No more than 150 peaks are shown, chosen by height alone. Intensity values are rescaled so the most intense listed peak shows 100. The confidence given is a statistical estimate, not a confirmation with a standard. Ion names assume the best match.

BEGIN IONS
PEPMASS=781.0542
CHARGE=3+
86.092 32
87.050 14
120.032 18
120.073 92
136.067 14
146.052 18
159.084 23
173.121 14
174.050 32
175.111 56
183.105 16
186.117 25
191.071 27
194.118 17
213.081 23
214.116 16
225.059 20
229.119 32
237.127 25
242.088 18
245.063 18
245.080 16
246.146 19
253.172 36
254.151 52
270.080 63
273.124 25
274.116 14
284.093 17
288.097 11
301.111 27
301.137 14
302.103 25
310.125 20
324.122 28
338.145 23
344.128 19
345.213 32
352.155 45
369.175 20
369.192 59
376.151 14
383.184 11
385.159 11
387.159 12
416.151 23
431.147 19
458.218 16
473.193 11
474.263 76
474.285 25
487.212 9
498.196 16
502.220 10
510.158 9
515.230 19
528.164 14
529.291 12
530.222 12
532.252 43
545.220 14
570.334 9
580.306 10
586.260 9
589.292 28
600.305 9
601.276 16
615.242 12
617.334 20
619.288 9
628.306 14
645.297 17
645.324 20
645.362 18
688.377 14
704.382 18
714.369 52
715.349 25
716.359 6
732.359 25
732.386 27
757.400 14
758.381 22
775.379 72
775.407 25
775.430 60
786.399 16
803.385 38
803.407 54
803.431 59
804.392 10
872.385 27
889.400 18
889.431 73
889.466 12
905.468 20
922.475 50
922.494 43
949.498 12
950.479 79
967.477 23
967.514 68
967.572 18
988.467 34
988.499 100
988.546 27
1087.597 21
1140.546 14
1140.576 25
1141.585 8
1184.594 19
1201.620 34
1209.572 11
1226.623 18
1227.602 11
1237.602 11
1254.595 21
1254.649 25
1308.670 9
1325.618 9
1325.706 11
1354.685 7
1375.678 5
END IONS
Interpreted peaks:
474.263	y4
589.292	y5
775.379	y6
889.431	y7
988.499	y8
1201.620	y10
905.468	y15++
369.192	b3
532.252	b4
645.324	b5
732.359	b6
803.407	b7
950.479	b8
1140.546	b9
1254.595	b10
872.385	y7-NH3
1184.594	y10-NH3
352.155	b3-NH3
515.230	b4-NH3
628.306	b5-NH3
714.369	b6-H2O
715.349	b6-NH3
619.288	b10-NH3++
775.407	a7
376.151	int PDY
716.359	b6-NH3 isotope
Likeliest peptide: RPDYISAFW[+3.9949]NVVNWDEVAR
Certainty: good, 90%
Not ruled out: none close
Chemical formula: C107H153N29O31
Calculated monoisotopic mass: 2340.1287 Da
Share of listed intensity explained: 32%
Backbone bonds with an ion: 13 of 18
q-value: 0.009
Source protein: Superoxide dismutase [Mn] (sodA, P54375)
Location: 178-196
Taxon: Bacillus subtilis
Neutral mass: 2340.141 Da
Stretches of unproven order: R1-D3, E16-R19

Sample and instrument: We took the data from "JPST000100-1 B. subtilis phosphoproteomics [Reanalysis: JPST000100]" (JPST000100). Sample: Bacillus subtilis. The sample: extract: phosphopeptide enrichment. For digestion, trypsin was used. Source instrument: TripleTOF 5600.